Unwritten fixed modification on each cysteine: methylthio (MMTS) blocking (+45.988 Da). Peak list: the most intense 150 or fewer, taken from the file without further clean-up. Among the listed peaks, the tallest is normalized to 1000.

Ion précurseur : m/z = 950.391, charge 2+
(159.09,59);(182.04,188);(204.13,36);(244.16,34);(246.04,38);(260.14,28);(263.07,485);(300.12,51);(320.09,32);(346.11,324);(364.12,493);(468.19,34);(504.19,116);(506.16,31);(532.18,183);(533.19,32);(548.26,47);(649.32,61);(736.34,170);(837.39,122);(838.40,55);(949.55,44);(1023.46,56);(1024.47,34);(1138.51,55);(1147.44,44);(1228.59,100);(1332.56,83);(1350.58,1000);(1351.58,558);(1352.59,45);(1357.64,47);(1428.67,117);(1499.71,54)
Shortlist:
1) DM[Oxidation]TWPDDWTSTTQDGK, 99%
Calculated mass: 1898.7629 Da; Bonds covered: 10 of 15; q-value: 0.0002; Protein: Methionine aminopeptidase 1 (MAP1, Q01662); Protein positions: 337-352; Taxon: Saccharomyces cerevisiae; Measured neutral mass: 1898.767 Da; Stretches of unproven order: D1-M2, P5-D6, T12-D14, G15-K16
Labelled peaks: 1350.58 is y12; 1351.58 is y12 M+1; 364.12 is b3; 263.07 is b2; 346.11 is b3-18; 532.18 is b4-18; 736.34 is y7; 837.39 is y8; 1332.56 is y12-18; 649.32 is y6; 159.09 is imm. W; 1023.46 is y9; 838.40 is y8 M+1; 1138.51 is y10; 300.12 is b3-64; 548.26 is y5; 1352.59 is y12 M+2; 204.13 is y2; 1024.47 is y9 M+1; 533.19 is b4-18 M+1

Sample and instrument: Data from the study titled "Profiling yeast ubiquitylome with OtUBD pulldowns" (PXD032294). The sample was sourced from Saccharomyces cerevisiae. Sample details: material: whole cell lysate, affinity pulldown eluate; medium: YPD; time: mid-exponential phase. Digestion protease: trypsin. Measurements were performed with Q Exactive as the instrument.